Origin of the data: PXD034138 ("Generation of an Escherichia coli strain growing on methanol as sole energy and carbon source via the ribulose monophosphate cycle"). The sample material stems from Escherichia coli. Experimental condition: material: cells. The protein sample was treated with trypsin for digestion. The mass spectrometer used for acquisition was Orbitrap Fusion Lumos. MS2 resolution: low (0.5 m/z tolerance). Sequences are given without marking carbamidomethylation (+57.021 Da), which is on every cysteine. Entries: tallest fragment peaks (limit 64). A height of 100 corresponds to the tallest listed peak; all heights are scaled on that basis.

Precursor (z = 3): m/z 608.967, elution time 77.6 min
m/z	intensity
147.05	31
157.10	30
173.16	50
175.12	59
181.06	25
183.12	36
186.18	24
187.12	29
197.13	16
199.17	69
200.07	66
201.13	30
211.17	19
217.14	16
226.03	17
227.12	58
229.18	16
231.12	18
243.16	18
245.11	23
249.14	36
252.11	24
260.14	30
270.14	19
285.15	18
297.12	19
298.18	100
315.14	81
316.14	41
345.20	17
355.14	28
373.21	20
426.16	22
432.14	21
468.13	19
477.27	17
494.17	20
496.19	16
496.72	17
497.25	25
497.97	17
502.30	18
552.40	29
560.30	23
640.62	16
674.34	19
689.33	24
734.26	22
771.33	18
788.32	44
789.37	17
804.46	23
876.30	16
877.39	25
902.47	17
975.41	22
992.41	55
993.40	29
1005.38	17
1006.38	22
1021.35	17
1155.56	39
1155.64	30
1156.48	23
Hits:
- EDAQLLYGFNNKQER (99%)
Elemental formula: C79H121N23O27
Calculated monoisotopic mass: 1823.8802 Da
Intensity explained: 33%
Backbone bonds with an ion: 9 of 14
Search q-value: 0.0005
Source protein: Holliday junction branch migration complex subunit RuvA (ruvA, P0A811)
Location: 55-69
Protein's organism: Escherichia coli
Observed mass: 1823.879 Da
Order taken from the database: E1-D2, A3-L6, Q13-E14
Fragment ions:
b3-H2O	298.18
y1	175.12
b2-H2O	227.12
y8	992.41
y6	788.32
y9	1155.56
y1-H2O	157.10
y8+i	993.40
y4	560.30
b2	245.11
b4-H2O	426.16
y3	432.14
y5	674.34
y7²⁺	468.13
y6-NH3	771.33
y8²⁺	496.72
y6+i	789.37